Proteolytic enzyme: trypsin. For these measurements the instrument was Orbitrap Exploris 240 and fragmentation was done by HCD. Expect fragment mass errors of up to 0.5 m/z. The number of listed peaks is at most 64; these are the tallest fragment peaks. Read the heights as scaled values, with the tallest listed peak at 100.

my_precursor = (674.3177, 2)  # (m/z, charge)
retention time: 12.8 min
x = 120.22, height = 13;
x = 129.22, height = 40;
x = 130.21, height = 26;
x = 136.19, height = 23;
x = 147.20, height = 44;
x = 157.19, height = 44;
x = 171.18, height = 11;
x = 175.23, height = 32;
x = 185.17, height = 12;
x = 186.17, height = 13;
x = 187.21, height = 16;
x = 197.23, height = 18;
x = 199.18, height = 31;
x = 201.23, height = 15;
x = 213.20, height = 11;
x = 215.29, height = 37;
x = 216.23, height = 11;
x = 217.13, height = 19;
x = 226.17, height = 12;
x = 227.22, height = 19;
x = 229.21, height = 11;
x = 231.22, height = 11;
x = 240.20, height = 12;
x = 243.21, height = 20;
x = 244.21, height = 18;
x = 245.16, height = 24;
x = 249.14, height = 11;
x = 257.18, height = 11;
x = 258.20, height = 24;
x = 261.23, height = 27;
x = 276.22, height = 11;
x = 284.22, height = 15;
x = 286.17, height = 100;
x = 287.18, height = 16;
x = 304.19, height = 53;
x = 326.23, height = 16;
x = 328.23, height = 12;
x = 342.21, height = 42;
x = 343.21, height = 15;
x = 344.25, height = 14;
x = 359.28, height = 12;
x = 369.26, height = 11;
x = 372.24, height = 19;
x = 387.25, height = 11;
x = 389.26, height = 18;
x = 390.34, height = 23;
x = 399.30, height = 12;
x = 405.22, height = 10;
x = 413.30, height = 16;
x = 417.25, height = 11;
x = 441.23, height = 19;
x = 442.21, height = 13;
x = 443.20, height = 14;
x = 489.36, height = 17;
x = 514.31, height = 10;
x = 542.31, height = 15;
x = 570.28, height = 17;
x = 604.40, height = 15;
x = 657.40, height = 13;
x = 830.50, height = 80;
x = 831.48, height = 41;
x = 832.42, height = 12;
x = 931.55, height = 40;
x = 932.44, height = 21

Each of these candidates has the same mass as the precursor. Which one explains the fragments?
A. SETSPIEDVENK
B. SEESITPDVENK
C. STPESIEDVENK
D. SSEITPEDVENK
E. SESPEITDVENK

Selected: D, SSEITPEDVENK. How many b and y ions match? 7 for A, 6 for B, 6 for C, 10 for D and 7 for E.

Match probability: 99%
Ions assigned: 129.22: y1-H2O | 147.20: y1 or a2 | 157.19: b2-H2O | 175.23: b2 | 243.21: y2-H2O | 261.23: y2 | 276.22: a3 | 286.17: b3-H2O | 304.19: b3 | 372.24: y3-H2O | 389.26: a4 | 390.34: y3 | 399.30: b4-H2O | 417.25: b4 | 489.36: y4 | 604.40: y5 | 830.50: y7 | 831.48: y7 isotope | 931.55: y8 | 932.44: y8 isotope